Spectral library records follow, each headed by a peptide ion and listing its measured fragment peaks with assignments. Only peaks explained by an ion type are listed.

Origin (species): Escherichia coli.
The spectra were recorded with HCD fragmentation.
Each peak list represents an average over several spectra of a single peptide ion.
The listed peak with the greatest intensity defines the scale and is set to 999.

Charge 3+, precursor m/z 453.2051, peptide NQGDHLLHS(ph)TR
110.072	978 (H immonium)
175.119	356 (y1)
226.082	208 (b2-NH3)
241.627	231 (y4-H3PO4++)
276.166	403 (y2)
290.615	214 (y4++)
310.114	349 (internal-GDH)
345.188	402 (y3-H3PO4)
423.198	174 (internal-GDHL)
423.240	362 (y7-H3PO4++)
482.246	999 (y4-H3PO4)
509.264	426 (y9-H3PO4++)
595.331	704 (y5-H3PO4)
708.414	305 (y6-H3PO4)
Estimated confidence: 95%

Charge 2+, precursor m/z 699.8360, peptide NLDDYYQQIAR
136.076	525 (Y immonium)
175.119	433 (y1)
200.139	999 (a2)
201.123	146 (internal-LD-CO)
211.108	122 (b2-NH3)
228.134	288 (b2)
229.118	102 (internal-LD)
242.150	89 (internal-QI)
246.156	190 (y2)
343.161	128 (b3)
359.240	121 (y3)
487.301	170 (y4)
615.359	298 (y5)
690.829	99 (prec-H2O++)
778.422	442 (y6)
941.486	355 (y7)
1056.512	374 (y8)
1171.536	738 (y9)
Estimated confidence: 99%